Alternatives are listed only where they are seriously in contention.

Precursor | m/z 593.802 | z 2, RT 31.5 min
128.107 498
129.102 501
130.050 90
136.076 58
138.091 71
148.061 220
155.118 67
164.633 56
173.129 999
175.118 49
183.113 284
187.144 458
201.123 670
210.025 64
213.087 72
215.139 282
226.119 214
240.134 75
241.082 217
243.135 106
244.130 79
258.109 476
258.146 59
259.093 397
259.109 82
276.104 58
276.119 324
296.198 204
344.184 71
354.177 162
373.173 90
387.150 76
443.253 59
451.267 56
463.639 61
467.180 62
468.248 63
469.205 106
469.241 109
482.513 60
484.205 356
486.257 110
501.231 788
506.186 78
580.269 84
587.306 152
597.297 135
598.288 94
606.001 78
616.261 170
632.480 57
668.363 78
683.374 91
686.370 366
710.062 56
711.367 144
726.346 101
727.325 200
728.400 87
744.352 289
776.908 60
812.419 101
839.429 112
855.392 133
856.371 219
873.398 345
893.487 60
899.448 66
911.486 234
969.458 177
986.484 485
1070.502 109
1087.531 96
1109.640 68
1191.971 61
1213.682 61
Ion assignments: 148.061 [y1 +E], 276.119 [y2 +Q], 501.231 [y4 +PQ], 616.261 [y5 +D], 744.352 [y6 +K], 873.398 [y7 +E], 986.484 [y8 +L], 1087.531 [y9 +T], 201.123 [b2 +VT], 443.253 [b4 +LE], 686.370 [b6 +KD], 911.486 [b8 +PQ], 130.050 [y1-H2O], 258.109 [y2-H2O], 259.093 [y2-NH3], 387.150 [y3-NH3], 484.205 [y4-NH3], 726.346 [y6-H2O], 727.325 [y6-NH3], 855.392 [y7-H2O], 856.371 [y7-NH3], 969.458 [y8-NH3], 1070.502 [y9-NH3], 183.113 [b2-H2O], 296.198 [b3-H2O], 668.363 [b6-H2O], 893.487 [b8-H2O], 173.129 [a2], 187.144 [internal-TL-CO], 213.087 [internal-DP], 215.139 [internal-TL], 226.119 [internal-PQ], 240.134 [internal-EK-H2O], 243.135 [internal-LE], 244.130 [internal-KD], 258.146 [internal-EK], 344.184 [internal-TLE], 354.177 [internal-PQQ], 373.173 [internal-EKD], 469.205 [internal-DPQQ], 469.241 [internal-KDPQ], 486.257 [internal-LEKD]
Interpretation: VTLEKDPQQE
Confidence: 0.99
Other contenders: none
Mods: none; Chemical formula: C50H83N13O20; Theoretical neutral mass: 1185.5877 Da; Explained intensity: 73%; Backbone bonds with an ion: 8 of 9; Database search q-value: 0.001; Precursor neutral mass: 1185.589 Da; Specificity: one end was not made by the enzyme

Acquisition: Proteins were cut into peptides with Asp-N. Mass spectrometer Orbitrap Exploris 480, fragmentation HCD.